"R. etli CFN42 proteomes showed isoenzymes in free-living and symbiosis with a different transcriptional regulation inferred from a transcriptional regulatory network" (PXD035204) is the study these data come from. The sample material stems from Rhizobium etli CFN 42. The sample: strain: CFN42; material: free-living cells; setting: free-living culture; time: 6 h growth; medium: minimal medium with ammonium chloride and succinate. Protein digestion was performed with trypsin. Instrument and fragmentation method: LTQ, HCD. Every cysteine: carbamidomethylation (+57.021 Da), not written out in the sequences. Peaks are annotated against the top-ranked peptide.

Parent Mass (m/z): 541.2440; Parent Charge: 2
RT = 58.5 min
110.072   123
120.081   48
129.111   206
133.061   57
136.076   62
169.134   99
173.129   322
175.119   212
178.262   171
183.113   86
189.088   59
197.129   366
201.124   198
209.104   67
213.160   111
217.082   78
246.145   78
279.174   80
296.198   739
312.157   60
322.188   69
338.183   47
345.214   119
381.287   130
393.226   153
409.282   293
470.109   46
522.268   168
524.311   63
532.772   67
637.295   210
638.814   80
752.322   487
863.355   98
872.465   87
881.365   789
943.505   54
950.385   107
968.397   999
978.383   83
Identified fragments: immonium F (120.081); a2 (173.129); y1 (175.119); b2-H2O (183.113); int(SE-CO) (189.088); b2 (201.124); int(SE) (217.082); b3-H2O (312.157); y2 (322.188); y3 (393.226); y4 (522.268); y5 (637.295); y6 (752.322); y7-H2O (863.355); y7 (881.365); y8-H2O (950.385); y8 (968.397)
Rank 1: LSEDDEAFR
Match confidence: 99%
Other contenders: none in contention
Modifications: none | Calculated mass: 1080.4724 Da | Cleavages seen: 8 of 8 | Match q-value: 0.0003 | From protein: Plasmid partitioning protein RepBf1 (repBf1, Q2JY76) | Location: 69-77 | Residues whose order the peaks leave open: none